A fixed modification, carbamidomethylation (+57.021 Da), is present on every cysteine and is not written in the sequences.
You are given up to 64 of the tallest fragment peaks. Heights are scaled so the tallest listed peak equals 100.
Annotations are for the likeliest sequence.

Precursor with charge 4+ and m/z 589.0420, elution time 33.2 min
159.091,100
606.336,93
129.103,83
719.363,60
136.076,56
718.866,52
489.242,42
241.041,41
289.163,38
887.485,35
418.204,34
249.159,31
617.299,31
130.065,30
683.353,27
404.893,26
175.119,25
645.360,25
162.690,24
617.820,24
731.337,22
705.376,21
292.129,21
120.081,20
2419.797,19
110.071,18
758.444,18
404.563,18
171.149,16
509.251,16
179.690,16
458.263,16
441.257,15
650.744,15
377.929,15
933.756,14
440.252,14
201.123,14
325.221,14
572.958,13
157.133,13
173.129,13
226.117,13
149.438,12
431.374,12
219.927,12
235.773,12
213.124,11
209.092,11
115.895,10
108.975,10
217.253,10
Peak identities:
  175.119 y1 +R
  289.163 y2 +N
  418.204 y3 +E
  489.242 y4 +A
  617.299 y5 +Q
  731.337 y6 +N
  617.820 b11^2
  683.353 b12^2 +M
  718.866 b13^2 +A
  157.133 a2
  110.071 imm(H)
  159.091 imm(W)
  719.363 b13^2+i
Proposed peptide: ALKDAAEHRELMAWNQAENR
How sure: probable, 90%
PTMs: none; Explained intensity: 36%; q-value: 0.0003; Protein: Small ribosomal subunit protein mS26 (MRPS26, Q9BYN8); Protein positions: 95-114; Measured neutral mass: 2352.139 Da; Residues the ladder does not order: A1-L11

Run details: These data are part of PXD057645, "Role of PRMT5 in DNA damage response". Taxon: Homo sapiens. Sample details: treatment: untreated. Protease used: trypsin. Instrument used: Orbitrap Exploris 240. Fragmentation used: HCD.